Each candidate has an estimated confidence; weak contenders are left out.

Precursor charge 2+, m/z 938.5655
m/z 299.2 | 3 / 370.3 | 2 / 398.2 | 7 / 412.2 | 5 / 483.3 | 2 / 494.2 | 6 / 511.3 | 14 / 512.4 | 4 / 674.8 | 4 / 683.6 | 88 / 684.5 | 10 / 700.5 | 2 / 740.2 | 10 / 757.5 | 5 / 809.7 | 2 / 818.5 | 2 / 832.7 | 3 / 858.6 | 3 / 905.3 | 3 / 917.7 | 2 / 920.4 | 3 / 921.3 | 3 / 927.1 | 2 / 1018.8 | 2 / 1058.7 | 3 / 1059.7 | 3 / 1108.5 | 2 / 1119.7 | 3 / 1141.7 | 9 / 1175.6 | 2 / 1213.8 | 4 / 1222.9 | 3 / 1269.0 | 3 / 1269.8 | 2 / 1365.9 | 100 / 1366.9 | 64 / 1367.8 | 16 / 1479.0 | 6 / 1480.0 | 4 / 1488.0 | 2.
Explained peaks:
ion	m/z
y6	700.5
y7 +G	757.5
y8 +T	858.6
y10 +SL	1058.7
y12 +PL	1269.0
y13 +P	1365.9
y13++	683.6
y14 +I	1479.0
y14++	740.2
b4	398.2
b5 +I	511.3
b8 +PPL	818.5
b10 +SL	1018.8
b11 +T	1119.7
b15	1488.0
b5-NH3	494.2
a4	370.3
b5 isotope	512.4
y12 isotope	1269.8
y13 isotope	1366.9
y14 isotope	1480.0
Best candidate: VNAIIPPLSLTGPTLTIR [99%]
Intensity explained: 81%
Bonds covered: 8 of 17
Residues whose order the peaks leave open: V1-I4, P7-L8, S9-L10, P13-L15, T16-R18

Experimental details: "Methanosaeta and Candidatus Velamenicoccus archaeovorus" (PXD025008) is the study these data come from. Experimental condition: run type: fraction series; organism: Methanosaeta and Candidatus Velamenicoccus archaeovorus (enrichment culture); material: cells; medium: methanogenic medium with limonene as carbon source; extract: 10 000 S pellet (10kS cells); fraction: gel slice 01. enzyme=trypsin. Acquisition details: instrument LTQ Orbitrap Velos, fragmentation CID. Fragment m/z values are accurate only to about 0.5.